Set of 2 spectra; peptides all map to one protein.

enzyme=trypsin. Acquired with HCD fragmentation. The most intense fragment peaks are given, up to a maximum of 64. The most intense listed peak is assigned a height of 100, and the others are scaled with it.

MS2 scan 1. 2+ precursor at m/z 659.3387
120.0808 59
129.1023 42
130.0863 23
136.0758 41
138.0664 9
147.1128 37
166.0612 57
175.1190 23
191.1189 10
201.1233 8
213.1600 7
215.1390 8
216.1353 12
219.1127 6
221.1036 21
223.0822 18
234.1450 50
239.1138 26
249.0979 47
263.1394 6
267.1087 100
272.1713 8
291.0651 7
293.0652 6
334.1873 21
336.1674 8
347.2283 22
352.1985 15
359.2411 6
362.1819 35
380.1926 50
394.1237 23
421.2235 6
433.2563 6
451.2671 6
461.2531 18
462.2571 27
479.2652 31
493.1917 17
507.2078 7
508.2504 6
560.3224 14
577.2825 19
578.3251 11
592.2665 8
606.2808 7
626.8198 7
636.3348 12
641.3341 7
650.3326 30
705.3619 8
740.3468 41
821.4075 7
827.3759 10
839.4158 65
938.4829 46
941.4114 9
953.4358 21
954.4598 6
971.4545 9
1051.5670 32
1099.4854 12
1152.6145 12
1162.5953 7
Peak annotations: 147.1128 = y1 +K; 234.1450 = y2 +S; 347.2283 = y3 +L; 462.2571 = y4 +D; 577.2825 = y5 +D; 740.3468 = y6 +Y; 839.4158 = y7 +V; 938.4829 = y8 +V; 1051.5670 = y9 +L; 1152.6145 = y10 +T; 166.0612 = b1 +[Formyl]-H; 267.1087 = b2 +T; 380.1926 = b3 +L; 479.2652 = b4 +V; 578.3251 = b5 +V; 971.4545 = b8 +YDD; 129.1023 = y1-H2O; 130.0863 = y1-NH3; 216.1353 = y2-H2O; 821.4075 = y7-H2O; 249.0979 = b2-H2O; 362.1819 = b3-H2O; 461.2531 = b4-H2O; 560.3224 = b5-H2O; 953.4358 = b8-H2O; 138.0664 = a1; 239.1138 = a2; 352.1985 = a3; 451.2671 = a4; 650.3326 = p-H2O 2+; 201.1233 = internal LS; 213.1600 = internal LV; 215.1390 = internal TL; 263.1394 = internal VY; 394.1237 = internal YDD; 493.1917 = internal VYDD; 507.2078 = internal YDDL; 136.0758 = imm Y
Rank 1: [Formyl]-HTLVVYDDLSK
Confidence: 0.90

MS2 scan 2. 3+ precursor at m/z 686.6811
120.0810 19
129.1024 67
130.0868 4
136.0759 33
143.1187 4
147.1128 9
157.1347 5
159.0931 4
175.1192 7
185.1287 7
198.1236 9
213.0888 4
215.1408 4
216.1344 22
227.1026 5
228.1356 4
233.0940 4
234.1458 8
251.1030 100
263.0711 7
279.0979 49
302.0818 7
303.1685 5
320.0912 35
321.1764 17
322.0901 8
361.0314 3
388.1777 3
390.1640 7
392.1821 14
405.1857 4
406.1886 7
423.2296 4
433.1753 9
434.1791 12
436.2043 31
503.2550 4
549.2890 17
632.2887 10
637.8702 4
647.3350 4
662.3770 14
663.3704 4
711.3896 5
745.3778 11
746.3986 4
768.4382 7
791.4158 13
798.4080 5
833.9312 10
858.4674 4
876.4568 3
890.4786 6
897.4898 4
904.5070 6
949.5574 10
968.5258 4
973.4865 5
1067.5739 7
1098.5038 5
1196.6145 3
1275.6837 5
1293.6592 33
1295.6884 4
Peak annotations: 147.1128 = y1 +K; 234.1458 = y2 +S; 321.1764 = y3 +S; 436.2043 = y4 +N[Deamidated]; 549.2890 = y5 +I; 662.3770 = y6 +I; 791.4158 = y7 +E; 904.5070 = y8 +L; 1067.5739 = y9 +Y; 1196.6145 = y10 +E; 1293.6592 = y11 +P; 647.3350 = y11 2+; 711.3896 = y12 2+ +K; 798.4080 = y14 2+ +SS; 833.9312 = y15 2+ +A; 890.4786 = y16 2+ +L; 279.0979 = b2 +DY; 392.1821 = b3 +L; 129.1024 = y1-H2O; 130.0868 = y1-NH3; 216.1344 = y2-H2O; 303.1685 = y3-H2O; 251.1030 = a2; 157.1347 = internal LA-CO; 185.1287 = internal LA; 227.1026 = internal PE; 390.1640 = internal PEY; 745.3778 = internal PEYLEI; 136.0759 = imm Y
Rank 1: DYLASSKPEYLEIIN[Deamidated]SSK
Confidence: 0.99

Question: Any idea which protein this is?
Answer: ATP synthase subunit alpha (atpA, A0A6B7IHV9, Scytosiphon promiscuus).

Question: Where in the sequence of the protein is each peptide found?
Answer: HTLVVYDDLSK (254-264), DYLASSKPEYLEIINSSK (461-478).

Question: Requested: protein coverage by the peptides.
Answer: The protein has 501 residues and they cover 29 of them (6%).